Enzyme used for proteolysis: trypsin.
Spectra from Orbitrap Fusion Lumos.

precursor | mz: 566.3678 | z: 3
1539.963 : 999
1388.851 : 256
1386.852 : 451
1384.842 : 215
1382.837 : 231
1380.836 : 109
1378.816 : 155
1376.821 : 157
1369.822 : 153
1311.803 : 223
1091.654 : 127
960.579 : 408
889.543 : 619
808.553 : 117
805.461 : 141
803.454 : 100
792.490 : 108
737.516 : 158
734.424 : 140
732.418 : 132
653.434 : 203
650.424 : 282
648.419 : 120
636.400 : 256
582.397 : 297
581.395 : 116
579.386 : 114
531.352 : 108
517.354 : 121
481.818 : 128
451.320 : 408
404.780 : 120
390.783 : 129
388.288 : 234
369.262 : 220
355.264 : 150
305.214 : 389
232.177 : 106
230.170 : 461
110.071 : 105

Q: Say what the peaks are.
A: 451.320 (y1); 636.400 (y3); 792.490 (y5); 889.543 (y6); 960.579 (y7); 737.516 (b1); 369.262 (b1²⁺); 808.553 (b2); 404.780 (b2²⁺); 481.818 (b4²⁺); 531.352 (b5²⁺); 305.214 (cleaved tag)

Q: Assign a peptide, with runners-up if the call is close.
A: [+304.2071]-K[+304.2071]APGVANK[+304.2071] [99%]

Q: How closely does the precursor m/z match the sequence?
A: Theory gives m/z 566.3679; the error is then -0.1 ppm.

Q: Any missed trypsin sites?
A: The count is 1, after K1.

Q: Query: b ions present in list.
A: b1, b2, b4 and b5.

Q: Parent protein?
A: Coxsackievirus and adenovirus receptor homolog (Cxadr, P97792), residues 124 to 131.